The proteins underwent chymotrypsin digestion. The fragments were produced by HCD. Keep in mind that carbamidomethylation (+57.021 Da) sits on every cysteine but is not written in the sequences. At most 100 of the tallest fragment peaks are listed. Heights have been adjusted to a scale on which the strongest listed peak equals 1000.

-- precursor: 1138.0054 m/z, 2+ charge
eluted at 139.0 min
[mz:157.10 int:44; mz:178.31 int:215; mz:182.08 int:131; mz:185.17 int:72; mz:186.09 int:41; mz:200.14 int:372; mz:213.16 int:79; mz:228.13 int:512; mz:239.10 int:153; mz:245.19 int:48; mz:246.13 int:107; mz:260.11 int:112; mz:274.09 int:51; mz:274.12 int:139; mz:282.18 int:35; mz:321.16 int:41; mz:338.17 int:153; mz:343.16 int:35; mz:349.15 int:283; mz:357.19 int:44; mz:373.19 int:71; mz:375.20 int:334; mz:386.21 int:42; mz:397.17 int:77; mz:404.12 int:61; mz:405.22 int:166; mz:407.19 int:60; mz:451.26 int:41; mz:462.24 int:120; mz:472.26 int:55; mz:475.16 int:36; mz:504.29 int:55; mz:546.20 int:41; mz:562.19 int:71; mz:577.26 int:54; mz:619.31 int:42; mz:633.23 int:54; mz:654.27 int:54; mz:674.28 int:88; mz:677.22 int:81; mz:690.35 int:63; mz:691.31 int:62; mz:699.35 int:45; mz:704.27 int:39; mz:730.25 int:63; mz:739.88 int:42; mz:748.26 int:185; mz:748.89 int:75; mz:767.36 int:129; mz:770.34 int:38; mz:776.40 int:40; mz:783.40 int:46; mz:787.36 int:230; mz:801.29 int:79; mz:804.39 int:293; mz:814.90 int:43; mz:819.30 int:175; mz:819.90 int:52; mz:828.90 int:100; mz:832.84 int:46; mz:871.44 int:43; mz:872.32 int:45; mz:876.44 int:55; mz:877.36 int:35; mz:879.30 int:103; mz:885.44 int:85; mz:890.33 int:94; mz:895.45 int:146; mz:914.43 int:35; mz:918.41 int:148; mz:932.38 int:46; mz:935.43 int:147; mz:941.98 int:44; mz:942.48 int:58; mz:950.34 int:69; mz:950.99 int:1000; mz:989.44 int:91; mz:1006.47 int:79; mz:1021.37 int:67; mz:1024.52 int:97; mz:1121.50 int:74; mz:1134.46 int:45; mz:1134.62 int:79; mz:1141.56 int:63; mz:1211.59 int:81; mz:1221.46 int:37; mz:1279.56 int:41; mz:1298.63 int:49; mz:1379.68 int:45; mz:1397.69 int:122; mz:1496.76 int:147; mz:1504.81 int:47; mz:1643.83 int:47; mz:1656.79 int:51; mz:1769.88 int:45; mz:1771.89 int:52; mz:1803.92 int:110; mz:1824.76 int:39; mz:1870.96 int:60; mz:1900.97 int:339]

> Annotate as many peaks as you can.
182.08	y1
186.09	b2
239.10	y2
321.16	a3
338.17	y3
343.16	int(IDN)
349.15	b3
404.12	int(CQD)
451.26	y4
462.24	b4
475.16	int(CQDA)
577.26	b5
674.28	b6-NH3
690.35	y7-H2O
691.31	b6
776.40	a7
787.36	b7-NH3
804.39	b7
918.41	b8-NH3
935.43	b8
989.44	b9-NH3
1006.47	b9
1121.50	b10
1279.56	b12
1824.76	b17

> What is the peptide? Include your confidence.
NAYIDNLMADGTCQDAAIVGY
Confidence: 0.99

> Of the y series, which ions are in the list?
y1, y2, y3 and y4.

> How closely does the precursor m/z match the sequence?
The calculated value is m/z 1138.0039, and the resulting error is +1.3 ppm.

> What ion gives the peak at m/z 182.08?
The ion observed at m/z 182.08 is y1. It represents the last residue (Y), charge 1+.

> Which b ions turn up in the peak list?
b2, b3, b4, b5, b6, b7, b8, b9, b10, b12 and b17.